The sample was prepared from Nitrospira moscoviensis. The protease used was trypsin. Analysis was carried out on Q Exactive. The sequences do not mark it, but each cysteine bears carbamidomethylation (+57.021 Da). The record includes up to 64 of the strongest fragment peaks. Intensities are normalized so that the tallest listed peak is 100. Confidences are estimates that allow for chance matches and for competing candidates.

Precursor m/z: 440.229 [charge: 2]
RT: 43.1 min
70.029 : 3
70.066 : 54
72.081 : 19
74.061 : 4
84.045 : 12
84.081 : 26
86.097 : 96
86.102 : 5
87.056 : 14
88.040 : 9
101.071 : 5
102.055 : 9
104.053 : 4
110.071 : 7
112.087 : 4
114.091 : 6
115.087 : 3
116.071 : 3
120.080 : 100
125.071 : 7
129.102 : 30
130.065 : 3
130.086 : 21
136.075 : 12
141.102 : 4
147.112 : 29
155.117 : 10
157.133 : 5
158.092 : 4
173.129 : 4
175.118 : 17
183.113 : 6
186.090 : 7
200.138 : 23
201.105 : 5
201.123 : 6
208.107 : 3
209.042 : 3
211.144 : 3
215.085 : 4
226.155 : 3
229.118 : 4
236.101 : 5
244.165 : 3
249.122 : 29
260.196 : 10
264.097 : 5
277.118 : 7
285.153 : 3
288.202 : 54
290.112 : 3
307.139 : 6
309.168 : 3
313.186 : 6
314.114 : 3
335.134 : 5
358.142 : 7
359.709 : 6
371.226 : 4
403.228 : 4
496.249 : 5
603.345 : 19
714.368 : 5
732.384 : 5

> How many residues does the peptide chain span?
Peptide length = 7 residues.

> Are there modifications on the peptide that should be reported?
No modifications to list.

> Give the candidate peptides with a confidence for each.
FESLDLR
Match confidence: firm, 98%
Close rivals: none

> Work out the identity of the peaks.
84.045 → immonium E-H2O
86.097 → immonium L/I
88.040 → immonium D
102.055 → immonium E
112.087 → immonium R-NH3
120.080 → immonium F
158.092 → y1-NH3
173.129 → int SL-CO
175.118 → y1
183.113 → int SL-H2O
201.123 → int SL
229.118 → int LD
249.122 → a2
277.118 → b2
288.202 → y2
403.228 → y3
603.345 → y5
714.368 → y6-H2O
732.384 → y6

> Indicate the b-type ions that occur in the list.
b2.

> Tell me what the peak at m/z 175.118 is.
m/z 175.118: y1, the last residue (R), charge 1+.